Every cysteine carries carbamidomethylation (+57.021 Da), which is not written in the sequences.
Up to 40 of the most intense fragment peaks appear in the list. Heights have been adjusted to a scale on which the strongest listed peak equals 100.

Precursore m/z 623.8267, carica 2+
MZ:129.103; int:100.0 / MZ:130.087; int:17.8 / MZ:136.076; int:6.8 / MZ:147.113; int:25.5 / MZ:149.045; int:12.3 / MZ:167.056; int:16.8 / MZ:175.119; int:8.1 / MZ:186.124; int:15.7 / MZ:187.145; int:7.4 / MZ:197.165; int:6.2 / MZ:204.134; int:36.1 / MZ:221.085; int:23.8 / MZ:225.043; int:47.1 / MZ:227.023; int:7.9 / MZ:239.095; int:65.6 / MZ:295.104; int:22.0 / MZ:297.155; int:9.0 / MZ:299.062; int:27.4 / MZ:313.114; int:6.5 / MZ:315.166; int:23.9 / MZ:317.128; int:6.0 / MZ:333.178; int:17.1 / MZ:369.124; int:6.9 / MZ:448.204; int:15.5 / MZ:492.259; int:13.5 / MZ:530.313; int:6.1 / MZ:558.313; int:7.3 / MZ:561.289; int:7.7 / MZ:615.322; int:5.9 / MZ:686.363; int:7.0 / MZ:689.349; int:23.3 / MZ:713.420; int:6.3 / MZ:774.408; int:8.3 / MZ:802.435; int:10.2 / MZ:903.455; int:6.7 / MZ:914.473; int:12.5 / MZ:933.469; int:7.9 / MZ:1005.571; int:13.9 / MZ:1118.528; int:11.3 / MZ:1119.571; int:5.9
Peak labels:
- 147.113: y1
- 204.134: y2
- 333.178: y3
- 448.204: y4
- 561.289: y5
- 689.349: y7
- 802.435: y8
- 933.469: y9
- 186.124: b2
- 558.313: b5
- 615.322: b6
- 686.363: b7
- 914.473: b9
- 129.103: y1-18
- 130.087: y1-17
- 315.166: y3-18
- 297.155: b3-17
- 530.313: a5
- 317.128: int(GQM)
Potential peptides: {"KGQMIGAIDEGK": "99%"}
Chemical formula: C52H91N15O18S
Intensity explained: 52%
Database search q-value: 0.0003
Observed mass: 1245.639 Da

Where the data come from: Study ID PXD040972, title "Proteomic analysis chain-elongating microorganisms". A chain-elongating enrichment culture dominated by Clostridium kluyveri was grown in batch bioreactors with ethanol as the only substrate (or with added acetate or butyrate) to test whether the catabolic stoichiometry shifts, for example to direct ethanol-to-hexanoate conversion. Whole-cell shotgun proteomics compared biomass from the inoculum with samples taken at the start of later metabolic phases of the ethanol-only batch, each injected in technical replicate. Recorded for this sample: organism: Clostridium kluyveri-dominated enrichment culture; material: cell pellet; medium: mineral medium. Proteins were digested with trypsin. Note that the data were acquired on Q Exactive with HCD fragmentation.